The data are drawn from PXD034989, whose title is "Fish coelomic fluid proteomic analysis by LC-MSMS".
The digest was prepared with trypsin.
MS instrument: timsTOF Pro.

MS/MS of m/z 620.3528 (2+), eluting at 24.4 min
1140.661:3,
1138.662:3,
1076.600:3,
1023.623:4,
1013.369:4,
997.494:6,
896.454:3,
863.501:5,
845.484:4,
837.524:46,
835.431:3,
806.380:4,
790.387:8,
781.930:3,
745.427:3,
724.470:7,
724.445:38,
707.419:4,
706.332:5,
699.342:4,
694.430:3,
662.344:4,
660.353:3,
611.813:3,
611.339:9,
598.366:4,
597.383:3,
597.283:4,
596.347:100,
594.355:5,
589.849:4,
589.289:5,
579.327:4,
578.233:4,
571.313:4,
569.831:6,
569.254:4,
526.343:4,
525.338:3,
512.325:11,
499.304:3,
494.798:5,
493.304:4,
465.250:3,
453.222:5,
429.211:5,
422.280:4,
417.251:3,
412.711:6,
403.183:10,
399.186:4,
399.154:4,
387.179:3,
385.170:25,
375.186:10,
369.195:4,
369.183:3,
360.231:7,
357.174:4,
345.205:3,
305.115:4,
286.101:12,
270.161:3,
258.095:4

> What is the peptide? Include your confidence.
1. TDSVIKPINPR, probability 99%

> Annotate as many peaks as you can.
b3-H2O+ (286.101), y3-NH3+ (369.183), a4+ (375.186), b4-H2O+ (385.170), b4+ (403.183), y4+ (499.304), y9++ (512.325), y10++ (569.831), y5-NH3+ (579.327), y5+ (596.347), y6-NH3+ (707.419), y6+ (724.445), y7+ (837.524), y9+ (1023.623), y10+ (1138.662)

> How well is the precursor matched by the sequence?
The expected m/z is 620.3564, making the error -5.8 ppm.